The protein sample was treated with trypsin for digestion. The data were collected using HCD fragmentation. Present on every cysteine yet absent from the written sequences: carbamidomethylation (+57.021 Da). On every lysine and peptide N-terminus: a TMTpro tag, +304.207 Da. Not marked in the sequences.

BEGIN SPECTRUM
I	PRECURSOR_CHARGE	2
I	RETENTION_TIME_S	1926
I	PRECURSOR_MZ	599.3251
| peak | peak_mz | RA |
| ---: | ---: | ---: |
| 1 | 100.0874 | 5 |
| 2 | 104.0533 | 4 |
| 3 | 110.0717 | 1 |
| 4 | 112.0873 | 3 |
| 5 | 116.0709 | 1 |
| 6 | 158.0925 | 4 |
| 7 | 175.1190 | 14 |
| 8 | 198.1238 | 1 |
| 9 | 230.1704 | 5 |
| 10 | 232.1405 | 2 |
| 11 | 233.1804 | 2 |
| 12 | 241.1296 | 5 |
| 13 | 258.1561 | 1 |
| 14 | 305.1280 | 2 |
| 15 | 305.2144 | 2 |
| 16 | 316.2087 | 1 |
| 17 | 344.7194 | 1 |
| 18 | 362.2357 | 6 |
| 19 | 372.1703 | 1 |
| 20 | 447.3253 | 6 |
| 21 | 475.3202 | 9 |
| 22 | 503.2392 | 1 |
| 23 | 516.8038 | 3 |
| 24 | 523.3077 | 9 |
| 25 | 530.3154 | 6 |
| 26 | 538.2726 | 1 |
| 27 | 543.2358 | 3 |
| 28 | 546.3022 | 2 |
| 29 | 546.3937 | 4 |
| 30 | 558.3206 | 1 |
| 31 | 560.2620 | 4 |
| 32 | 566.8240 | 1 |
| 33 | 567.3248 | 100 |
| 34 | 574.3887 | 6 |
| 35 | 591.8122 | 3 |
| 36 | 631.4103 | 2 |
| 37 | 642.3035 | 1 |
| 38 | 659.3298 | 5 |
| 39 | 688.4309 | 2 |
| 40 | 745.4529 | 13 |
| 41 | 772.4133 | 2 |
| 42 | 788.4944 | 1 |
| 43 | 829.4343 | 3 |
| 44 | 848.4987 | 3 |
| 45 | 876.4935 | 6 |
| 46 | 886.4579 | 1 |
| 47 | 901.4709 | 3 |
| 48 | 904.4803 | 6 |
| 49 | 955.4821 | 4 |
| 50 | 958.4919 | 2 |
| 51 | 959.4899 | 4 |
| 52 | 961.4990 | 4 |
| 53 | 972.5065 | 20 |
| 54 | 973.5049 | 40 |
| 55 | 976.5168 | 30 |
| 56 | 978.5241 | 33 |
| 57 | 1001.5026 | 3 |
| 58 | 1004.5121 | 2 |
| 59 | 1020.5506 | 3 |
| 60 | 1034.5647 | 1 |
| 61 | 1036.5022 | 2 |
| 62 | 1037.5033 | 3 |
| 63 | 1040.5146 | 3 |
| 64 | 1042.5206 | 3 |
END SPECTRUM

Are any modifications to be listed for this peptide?
Yes, the following: oxidation on M8.

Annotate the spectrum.
imm. M at 104.0533, imm. R-17 at 112.0873, y1-17 at 158.0925, y1 at 175.1190, y2-64 at 258.1561, y2-17 at 305.1280, whole tag at 305.2144, b1 at 362.2357, a2 at 447.3253, b2 at 475.3202, y5-64 at 503.2392, a3 at 546.3937, y6-64 at 560.2620, precursor-64^2+ at 567.3248, b3 at 574.3887, b4 at 631.4103, y7-64 at 659.3298, b5 at 688.4309, b6 at 745.4529, y8-64 at 772.4133, a7 at 848.4987, b7 at 876.4935

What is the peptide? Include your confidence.
* GIVGGGMM[Oxidation]R (0.99)

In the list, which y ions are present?
y1.

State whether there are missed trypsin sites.
The peptide contains none.

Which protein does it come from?
Ras GTPase-activating protein-binding protein 2 (G3BP2, Q9UN86, Homo sapiens), residues 439 to 447.

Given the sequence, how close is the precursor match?
Using the theoretical m/z of 599.3238, one obtains an error of +2.2 ppm.